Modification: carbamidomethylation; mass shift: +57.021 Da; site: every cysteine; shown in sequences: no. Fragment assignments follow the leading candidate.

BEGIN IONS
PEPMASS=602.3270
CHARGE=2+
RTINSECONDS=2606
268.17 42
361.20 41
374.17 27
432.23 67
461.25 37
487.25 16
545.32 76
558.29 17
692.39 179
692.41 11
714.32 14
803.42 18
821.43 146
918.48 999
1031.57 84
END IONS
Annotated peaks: 268.17 is b3-18, 361.20 is y2, 374.17 is internal PEF, 432.23 is y3, 487.25 is internal IPEF, 545.32 is y4, 558.29 is y9-17^2+, 692.39 is y5, 803.42 is y6-18, 821.43 is y6, 918.48 is y7, 1031.57 is y8
Ranked matches:
  ATIPEFLAWR (prob. 0.99)
Modified residues: none | Formula: C58H86N14O14 | Calculated monoisotopic mass: 1202.6448 Da | Backbone bonds with an ion: 7 of 9 | Precursor neutral mass: 1202.639 Da | Order taken from the database: A1-T2, W9-R10

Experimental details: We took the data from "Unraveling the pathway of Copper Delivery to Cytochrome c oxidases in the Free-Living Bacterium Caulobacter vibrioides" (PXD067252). organism=Caulobacter vibrioides NA1000. Experimental condition: strain: NA1000; material: whole cells. Peptides were generated by digestion with trypsin. Measurements were performed with timsTOF Pro as the instrument.